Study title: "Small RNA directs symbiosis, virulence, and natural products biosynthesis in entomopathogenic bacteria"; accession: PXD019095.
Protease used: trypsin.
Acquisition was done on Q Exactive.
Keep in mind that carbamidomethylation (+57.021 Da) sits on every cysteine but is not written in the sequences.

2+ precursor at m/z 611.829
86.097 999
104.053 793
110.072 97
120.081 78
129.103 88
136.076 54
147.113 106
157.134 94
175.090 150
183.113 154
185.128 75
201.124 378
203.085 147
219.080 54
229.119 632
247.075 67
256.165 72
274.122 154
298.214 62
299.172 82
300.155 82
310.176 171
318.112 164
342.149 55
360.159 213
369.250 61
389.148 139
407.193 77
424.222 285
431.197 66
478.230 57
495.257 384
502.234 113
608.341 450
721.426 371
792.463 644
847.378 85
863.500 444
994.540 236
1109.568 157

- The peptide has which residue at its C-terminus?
  It is lysine (K).

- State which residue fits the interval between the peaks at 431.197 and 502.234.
  The interval measures 71.037 and matches alanine (A), residue mass 71.037.

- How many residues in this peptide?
  Residue count: 11.

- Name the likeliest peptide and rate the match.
  1. LDMAALLANYK, confident

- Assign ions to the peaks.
  86.097 L/I immonium; 104.053 M immonium; 792.463 y(7); 229.119 b(2); 608.341 y(5); 863.500 y(8); 495.257 y(4); 201.124 a(2); 721.426 y(6); 424.222 y(3); 994.540 y(9); 360.159 b(3); 310.176 y(2); 318.112 int(DMA); 1109.568 y(10); 274.122 int(MAA); 175.090 int(MA-CO); 203.085 int(MA); 389.148 int(DMAA); 502.234 b(5); 147.113 y(1); 157.134 int(AL-CO); 129.103 y(1)-H2O; 299.172 int(LAN); 407.193 y(3)-NH3; 185.128 int(AL); 256.165 int(AAL); 247.075 int(DM); 431.197 b(4); 298.214 int(ALL); 369.250 int(AALL); 478.230 y(4)-NH3; 342.149 b(3)-H2O; 219.080 int(DM-CO); 136.076 Y immonium

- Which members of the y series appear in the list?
  y1, y2, y3, y4, y5, y6, y7, y8, y9 and y10.

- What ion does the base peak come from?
  What appears at m/z 86.097 is L/I immonium, namely the immonium ion of leucine or isoleucine.